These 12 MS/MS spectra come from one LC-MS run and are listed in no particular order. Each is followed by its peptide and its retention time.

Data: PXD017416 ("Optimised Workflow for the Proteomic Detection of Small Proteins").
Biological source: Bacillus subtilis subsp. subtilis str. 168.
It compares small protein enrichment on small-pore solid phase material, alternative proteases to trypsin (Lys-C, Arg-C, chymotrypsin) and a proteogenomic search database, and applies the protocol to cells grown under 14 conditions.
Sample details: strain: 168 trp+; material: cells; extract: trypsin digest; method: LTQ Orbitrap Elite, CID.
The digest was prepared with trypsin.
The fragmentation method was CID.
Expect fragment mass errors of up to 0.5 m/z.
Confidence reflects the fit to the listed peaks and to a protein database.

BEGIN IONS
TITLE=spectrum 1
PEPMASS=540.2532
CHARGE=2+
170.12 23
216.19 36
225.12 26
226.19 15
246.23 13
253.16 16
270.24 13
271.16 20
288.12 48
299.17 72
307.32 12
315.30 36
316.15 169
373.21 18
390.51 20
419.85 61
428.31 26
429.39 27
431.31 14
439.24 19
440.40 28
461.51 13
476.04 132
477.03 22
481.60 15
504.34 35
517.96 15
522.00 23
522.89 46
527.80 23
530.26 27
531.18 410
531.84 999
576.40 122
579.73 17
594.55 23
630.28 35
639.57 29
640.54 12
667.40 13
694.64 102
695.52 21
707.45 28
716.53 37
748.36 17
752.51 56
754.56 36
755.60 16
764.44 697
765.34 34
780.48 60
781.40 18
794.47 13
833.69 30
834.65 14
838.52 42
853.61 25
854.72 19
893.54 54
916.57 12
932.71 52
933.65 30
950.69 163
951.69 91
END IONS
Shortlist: {"WEGMFNPAK": "very high"}
Peak annotations:
  764.44 y7
  531.18 p-H2O(2+)
  316.15 b2
  576.40 y5
  893.54 y8
  288.12 a2
  315.30 y3
  504.34 b4
  765.34 b6
  707.45 y6
  429.39 y4
Retention time: 70.8 min

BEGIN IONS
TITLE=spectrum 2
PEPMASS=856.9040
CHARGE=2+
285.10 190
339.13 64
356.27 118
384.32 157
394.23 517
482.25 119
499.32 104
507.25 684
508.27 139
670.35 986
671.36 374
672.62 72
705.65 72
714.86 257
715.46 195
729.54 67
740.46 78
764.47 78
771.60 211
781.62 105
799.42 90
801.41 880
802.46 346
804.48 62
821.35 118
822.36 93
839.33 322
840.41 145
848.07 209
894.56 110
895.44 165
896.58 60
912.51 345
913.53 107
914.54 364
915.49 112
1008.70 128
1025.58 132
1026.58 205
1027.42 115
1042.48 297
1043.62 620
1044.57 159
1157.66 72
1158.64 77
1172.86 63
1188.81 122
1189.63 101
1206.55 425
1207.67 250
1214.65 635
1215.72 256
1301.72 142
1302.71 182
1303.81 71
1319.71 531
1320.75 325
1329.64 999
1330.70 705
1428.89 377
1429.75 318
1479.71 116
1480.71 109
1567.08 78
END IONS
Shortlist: {"GNIVDGDQIMYIC(+57.02)SK": "very high"}
Peak annotations:
  1329.64 y11
  670.35 y5
  801.41 y6
  1330.70 y11 isotope
  507.25 y4
  1214.65 y10
  1043.62 b10
  1319.71 b12
  394.23 y3
  1206.55 b11
  1428.89 y12
  914.54 y7
  802.46 y6 isotope
  912.51 b9
  1320.75 b12 isotope
  1429.75 y12 isotope
  1042.48 y8
  714.86 y12(2+)
  1215.72 y10 isotope
  1207.67 b11 isotope
  771.60 y13(2+)
  848.07 p-H2O(2+)
  1026.58 b10-NH3
  285.10 b3
  1302.71 b12-NH3
  895.44 b9-NH3
  1044.57 b10 isotope
  384.32 b4
  1301.72 b12-H2O
  508.27 y4 isotope
  1025.58 y8-NH3 or b10-H2O
  482.25 b5-NH3
  356.27 a4
  1479.71 b13
  1027.42 b10-NH3 isotope
  915.49 y7 isotope
  894.56 b9-H2O
  1480.71 b13 isotope
  913.53 b9 isotope
  499.32 b5
  799.42 b8
  1157.66 y9
  1303.81 b12-NH3 isotope
Retention time: 93.2 min

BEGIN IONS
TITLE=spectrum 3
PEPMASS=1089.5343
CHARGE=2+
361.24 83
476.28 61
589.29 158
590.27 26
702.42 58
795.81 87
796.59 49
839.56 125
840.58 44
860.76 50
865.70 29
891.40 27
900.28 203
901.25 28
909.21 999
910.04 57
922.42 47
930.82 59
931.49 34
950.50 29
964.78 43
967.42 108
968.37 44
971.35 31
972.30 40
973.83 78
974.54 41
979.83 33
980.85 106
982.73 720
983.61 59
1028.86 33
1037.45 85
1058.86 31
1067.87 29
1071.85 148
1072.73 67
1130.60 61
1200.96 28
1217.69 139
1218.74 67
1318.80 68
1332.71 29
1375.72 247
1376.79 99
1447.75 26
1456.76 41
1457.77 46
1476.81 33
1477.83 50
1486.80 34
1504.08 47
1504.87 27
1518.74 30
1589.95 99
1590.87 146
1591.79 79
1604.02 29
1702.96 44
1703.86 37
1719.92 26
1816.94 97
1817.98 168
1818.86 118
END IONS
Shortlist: {"TIFPESQGTSYQHILDADR": "high"}
Peak annotations:
  909.21 y16(2+)
  982.73 y17(2+)
  1375.72 y12
  1817.98 b16
  589.29 y5
  1590.87 y14
  1217.69 y10
  839.56 y7
  1818.86 b16 isotope
  967.42 y8
  1589.95 b14
  1376.79 y12 isotope
  1816.94 y16
  795.81 y14(2+) or b14(2+)
  361.24 y3
  1591.79 y14 isotope
  1318.80 y11
  1218.74 y10 isotope
  1130.60 y9
  476.28 y4
  702.42 y6
  840.58 y7 isotope
  968.37 y8 isotope
  1702.96 b15
  1703.86 b15 isotope
  1486.80 y13-NH3
  1476.81 b13
  950.50 y8-NH3
  1719.92 y15
  590.27 y5 isotope
Retention time: 91.8 min

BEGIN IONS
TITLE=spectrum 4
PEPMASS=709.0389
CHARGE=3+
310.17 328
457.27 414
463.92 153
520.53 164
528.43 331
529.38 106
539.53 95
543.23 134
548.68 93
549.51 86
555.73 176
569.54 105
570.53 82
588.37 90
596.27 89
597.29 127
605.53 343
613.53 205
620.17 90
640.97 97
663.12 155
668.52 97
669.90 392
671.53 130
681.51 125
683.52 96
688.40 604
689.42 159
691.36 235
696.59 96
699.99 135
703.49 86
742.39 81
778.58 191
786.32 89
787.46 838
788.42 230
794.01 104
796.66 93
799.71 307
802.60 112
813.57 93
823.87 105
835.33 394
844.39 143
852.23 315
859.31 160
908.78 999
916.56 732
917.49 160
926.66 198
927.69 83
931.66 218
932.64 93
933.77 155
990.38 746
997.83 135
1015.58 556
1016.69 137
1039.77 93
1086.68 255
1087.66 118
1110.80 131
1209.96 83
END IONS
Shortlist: {"DKDAIQAALLAVEVC(+57.02)AFYK": "very high"}
Peak annotations:
  908.78 b17(2+)
  787.46 y6
  990.38 b18(2+)
  916.56 y7
  688.40 y5
  1015.58 y8
  457.27 y3
  835.33 b16(2+)
  669.90 b13(2+)
  605.53 b12(2+)
  528.43 y4
  310.17 y2
  799.71 b15(2+)
  1086.68 y9
  788.42 y6 isotope
  926.66 b9
  520.53 b10(2+)
  917.49 y7 isotope
  689.42 y5 isotope
  463.92 b9(2+)
  1016.69 y8 isotope
  543.23 b5
  1110.80 b11
  671.53 b6
  1087.66 y9 isotope
  529.38 y4 isotope
  1039.77 b10
  813.57 b8
  703.49 p-H2O(3+)
  927.69 b9 isotope
  1209.96 b12
  742.39 b7
Retention time: 146.5 min

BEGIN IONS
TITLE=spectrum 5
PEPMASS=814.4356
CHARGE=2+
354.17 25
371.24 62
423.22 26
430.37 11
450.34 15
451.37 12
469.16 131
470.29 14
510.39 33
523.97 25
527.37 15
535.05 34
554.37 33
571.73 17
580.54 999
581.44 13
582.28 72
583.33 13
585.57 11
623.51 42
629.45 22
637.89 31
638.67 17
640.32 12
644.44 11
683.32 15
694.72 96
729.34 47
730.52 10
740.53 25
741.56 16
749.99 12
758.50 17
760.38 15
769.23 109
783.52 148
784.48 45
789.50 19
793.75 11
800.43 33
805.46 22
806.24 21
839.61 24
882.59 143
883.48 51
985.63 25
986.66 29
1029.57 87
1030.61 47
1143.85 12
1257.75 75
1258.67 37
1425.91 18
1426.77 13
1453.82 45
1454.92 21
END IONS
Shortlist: {"(-17.03)-QELDLFVC(+57.02)LRPVR": "very high"}
Peak annotations:
  580.54 y9(2+)
  783.52 y6-NH3
  882.59 y7-NH3
  469.16 b4
  694.72 y11(2+)
  1029.57 y8-NH3
  582.28 b5
  371.24 y3
  883.48 y7-NH3 isotope
  729.34 b6
  1030.61 y8-NH3 isotope
  784.48 y6-NH3 isotope
  1453.82 b12
  623.51 y5-NH3
  510.39 y4-NH3
  554.37 a5
  637.89 y10(2+)
  523.97 y8(2+)
  805.46 p-H2O(2+)
  1454.92 b12 isotope
  527.37 y4
  470.29 b4 isotope
  583.33 b5 isotope
  730.52 b6 isotope
Retention time: 137.7 min

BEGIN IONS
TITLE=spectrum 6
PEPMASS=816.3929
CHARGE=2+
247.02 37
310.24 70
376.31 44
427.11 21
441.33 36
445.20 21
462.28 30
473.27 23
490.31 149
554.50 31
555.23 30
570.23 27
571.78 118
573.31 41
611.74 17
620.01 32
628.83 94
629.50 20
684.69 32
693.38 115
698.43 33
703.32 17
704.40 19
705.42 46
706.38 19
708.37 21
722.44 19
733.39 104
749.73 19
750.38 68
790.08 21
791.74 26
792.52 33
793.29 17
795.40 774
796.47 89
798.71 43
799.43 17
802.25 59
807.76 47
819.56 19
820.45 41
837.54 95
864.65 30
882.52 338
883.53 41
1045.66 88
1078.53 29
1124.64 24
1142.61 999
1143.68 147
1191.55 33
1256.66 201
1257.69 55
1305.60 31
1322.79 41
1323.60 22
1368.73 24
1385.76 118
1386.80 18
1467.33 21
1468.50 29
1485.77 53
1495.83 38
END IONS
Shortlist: {"FVENPYSPGSLMYK": "very high"}
Peak annotations:
  1142.61 y10
  795.40 y7
  882.52 y8
  1256.66 y11
  490.31 b4
  1143.68 y10 isotope
  571.78 y10(2+)
  1385.76 y12
  693.38 y12(2+)
  733.39 b6-NH3
  837.54 b7
  628.83 y11(2+)
  796.47 y7 isotope
  1045.66 y9
  310.24 y2
  750.38 b6
  1257.69 y11 isotope
  1485.77 b13
  376.31 b3
  820.45 b7-NH3
  1322.79 b12
  883.53 y8 isotope
  441.33 y3
  1191.55 b11
  698.43 y6
  554.50 y4
  1305.60 b12-NH3
  462.28 a4
  864.65 y8-H2O
  1078.53 b10
  570.23 b5-NH3
  1124.64 y10-H2O
  1368.73 y12-NH3
  473.27 b4-NH3
  1323.60 b12 isotope
  722.44 a6
  1386.80 y12 isotope
Retention time: 86.2 min

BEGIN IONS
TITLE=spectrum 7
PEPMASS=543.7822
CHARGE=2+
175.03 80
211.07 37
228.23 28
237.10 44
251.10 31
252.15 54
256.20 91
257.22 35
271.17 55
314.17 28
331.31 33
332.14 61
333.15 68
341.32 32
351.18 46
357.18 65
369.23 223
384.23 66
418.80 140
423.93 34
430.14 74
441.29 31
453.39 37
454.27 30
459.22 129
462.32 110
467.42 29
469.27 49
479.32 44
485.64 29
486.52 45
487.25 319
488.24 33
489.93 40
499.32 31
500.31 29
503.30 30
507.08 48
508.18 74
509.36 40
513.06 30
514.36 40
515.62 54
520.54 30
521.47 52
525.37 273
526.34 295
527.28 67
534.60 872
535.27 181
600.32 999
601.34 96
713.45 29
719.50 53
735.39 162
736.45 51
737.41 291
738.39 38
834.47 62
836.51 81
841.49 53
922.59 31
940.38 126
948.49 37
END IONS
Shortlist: {"YSVHPEQVK": "very high"}
Peak annotations:
  600.32 y5
  534.60 p-H2O(2+)
  487.25 b4
  737.41 y6
  369.23 y6(2+)
  418.80 y7(2+)
  459.22 a4
  940.38 b8
  462.32 y8(2+)
  601.34 y5 isotope
  836.51 y7
  332.14 b3-H2O
  252.15 y4(2+)
  841.49 b7
  469.27 b4-H2O
  738.39 y6 isotope
  488.24 b4 isotope
  251.10 b2
  503.30 y4
  713.45 b6
  228.23 y2-H2O
Retention time: 20.1 min

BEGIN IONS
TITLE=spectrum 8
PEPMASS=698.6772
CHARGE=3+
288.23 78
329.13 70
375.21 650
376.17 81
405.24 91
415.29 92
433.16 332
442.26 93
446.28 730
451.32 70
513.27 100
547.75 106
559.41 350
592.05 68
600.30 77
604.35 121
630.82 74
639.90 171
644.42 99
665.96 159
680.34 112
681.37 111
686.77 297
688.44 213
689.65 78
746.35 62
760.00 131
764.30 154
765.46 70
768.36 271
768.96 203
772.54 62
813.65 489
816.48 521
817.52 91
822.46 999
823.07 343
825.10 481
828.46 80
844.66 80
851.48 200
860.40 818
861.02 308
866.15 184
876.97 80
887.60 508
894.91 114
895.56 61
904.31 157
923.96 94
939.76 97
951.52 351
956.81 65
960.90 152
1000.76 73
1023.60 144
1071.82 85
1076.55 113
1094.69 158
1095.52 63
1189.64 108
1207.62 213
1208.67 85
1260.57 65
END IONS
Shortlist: {"ESFSPSEMQAIAQELASLR": "very high"}
Peak annotations:
  822.46 y15(2+)
  860.40 b16(2+)
  446.28 y4
  375.21 y3
  816.48 y7
  887.60 y8
  813.65 y15-H2O(2+)
  825.10 b15(2+)
  951.52 b18-H2O(2+)
  559.41 y5
  433.16 b4-H2O
  768.36 b14(2+)
  688.44 y6
  1207.62 b11
  851.48 b16-H2O(2+)
  866.15 y16(2+)
  639.90 b12(2+)
  665.96 y12(2+)
  904.31 b17(2+)
  764.30 b7
  960.90 b18(2+)
  604.35 b11(2+)
  894.91 b17-H2O(2+)
  547.75 b10(2+)
  939.76 y17(2+)
  817.52 y7 isotope
  1208.67 b11 isotope
  376.17 y3 isotope
  288.23 y2
  600.30 y11(2+)
  630.82 b12-H2O(2+)
  1000.76 y9
  451.32 b4
  765.46 b7 isotope
  1260.57 b12-H2O
  746.35 b7-H2O
Retention time: 146.4 min

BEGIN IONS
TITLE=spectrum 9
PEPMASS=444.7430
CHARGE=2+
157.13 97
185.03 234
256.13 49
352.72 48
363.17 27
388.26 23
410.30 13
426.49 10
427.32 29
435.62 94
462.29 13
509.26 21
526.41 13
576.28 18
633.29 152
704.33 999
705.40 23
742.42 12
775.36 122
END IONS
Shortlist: {"LAAGNVSEK": "very high"}
Peak annotations:
  704.33 y7
  185.03 b2
  633.29 y6
  775.36 y8
  157.13 a2
  435.62 p-H2O(2+)
  256.13 b3
  352.72 y7(2+)
  427.32 b5
  363.17 y3
  705.40 y7 isotope
  388.26 y8(2+)
  509.26 b6-NH3
  576.28 y5
  742.42 b8
Retention time: 15.0 min

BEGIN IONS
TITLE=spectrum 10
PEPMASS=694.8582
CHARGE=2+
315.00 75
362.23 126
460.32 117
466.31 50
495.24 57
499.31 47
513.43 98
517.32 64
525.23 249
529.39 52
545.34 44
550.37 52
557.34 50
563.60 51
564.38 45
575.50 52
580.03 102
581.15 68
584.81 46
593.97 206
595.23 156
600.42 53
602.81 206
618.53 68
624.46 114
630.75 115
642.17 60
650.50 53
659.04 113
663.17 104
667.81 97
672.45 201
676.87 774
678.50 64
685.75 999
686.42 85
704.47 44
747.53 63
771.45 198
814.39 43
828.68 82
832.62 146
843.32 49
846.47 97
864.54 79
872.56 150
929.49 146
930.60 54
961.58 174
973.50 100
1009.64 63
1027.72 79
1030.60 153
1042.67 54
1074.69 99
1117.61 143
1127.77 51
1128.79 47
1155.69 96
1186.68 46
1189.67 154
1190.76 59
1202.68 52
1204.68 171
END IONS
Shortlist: {"ALSSGTTFVYSQK": "very high"}
Peak annotations:
  685.75 p-H2O(2+)
  525.23 y4
  602.81 y11(2+)
  593.97 y11-H2O(2+)
  771.45 y6
  1204.68 y11
  1030.60 y9
  872.56 y7
  1117.61 y10
  362.23 y3
  624.46 y5
  973.50 y8
  846.47 b9-H2O
  864.54 b9
  517.32 b6
  747.53 b8-H2O
  1009.64 b10-H2O
  600.42 b7-H2O
  499.31 b6-H2O
  1186.68 y11-H2O
Retention time: 56.0 min

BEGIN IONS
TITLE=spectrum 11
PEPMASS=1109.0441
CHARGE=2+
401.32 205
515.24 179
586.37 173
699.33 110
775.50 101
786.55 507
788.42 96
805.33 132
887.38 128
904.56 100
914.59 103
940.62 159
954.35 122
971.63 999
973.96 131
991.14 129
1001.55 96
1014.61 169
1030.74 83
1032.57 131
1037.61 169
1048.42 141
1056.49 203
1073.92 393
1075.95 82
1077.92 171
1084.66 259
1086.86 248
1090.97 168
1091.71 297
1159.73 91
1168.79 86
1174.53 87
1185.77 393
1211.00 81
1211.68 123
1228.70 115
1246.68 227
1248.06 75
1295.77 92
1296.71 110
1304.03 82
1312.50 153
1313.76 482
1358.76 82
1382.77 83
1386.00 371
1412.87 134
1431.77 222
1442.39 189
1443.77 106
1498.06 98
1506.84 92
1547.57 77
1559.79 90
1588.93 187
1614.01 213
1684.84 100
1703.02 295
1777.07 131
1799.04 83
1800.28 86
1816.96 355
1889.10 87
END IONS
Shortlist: {"QAEAEEFVQTLGQSLANPER": "very high"}
Peak annotations:
  971.63 y9
  786.55 y7
  1313.76 y12
  1185.77 y11
  1816.96 b17
  1703.02 b16
  1084.66 y10
  1246.68 b11
  1431.77 b13
  401.32 y3
  515.24 y4
  586.37 y5
  1014.61 b9-H2O
  1412.87 y13
  805.33 b7
  1032.57 b9
  887.38 b8-NH3
  1228.70 b11-H2O
  1296.71 y12-NH3
  699.33 y6
  914.59 y8
  1684.84 b16-H2O
  904.56 b8
  788.42 b7-NH3
  1295.77 y12-H2O
  1559.79 y14
  1889.10 y17
  1799.04 b17-H2O
Retention time: 125.8 min

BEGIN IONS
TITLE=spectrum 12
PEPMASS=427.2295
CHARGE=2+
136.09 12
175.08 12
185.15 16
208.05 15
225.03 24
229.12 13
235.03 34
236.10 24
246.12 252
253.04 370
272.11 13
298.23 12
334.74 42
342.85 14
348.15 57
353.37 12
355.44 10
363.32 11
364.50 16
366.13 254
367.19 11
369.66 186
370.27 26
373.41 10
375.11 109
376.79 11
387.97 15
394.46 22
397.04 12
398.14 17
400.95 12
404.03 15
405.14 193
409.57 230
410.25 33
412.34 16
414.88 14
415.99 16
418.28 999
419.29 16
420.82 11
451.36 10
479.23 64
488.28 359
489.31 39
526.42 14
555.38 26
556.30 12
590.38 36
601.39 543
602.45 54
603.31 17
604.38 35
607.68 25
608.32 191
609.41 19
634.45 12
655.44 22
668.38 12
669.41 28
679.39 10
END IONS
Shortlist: {"DHLIEAR": "very high"}
Peak annotations:
  418.28 p-H2O(2+)
  601.39 y5
  253.04 b2
  488.28 y4
  366.13 b3
  246.12 y2
  608.32 b5
  369.66 y6(2+)
  375.11 y3
  479.23 b4
  348.15 b3-H2O
  602.45 y5 isotope
  489.31 y4 isotope
  590.38 b5-H2O
  235.03 b2-H2O
  225.03 a2
  609.41 b5 isotope
  367.19 b3 isotope
Retention time: 19.9 min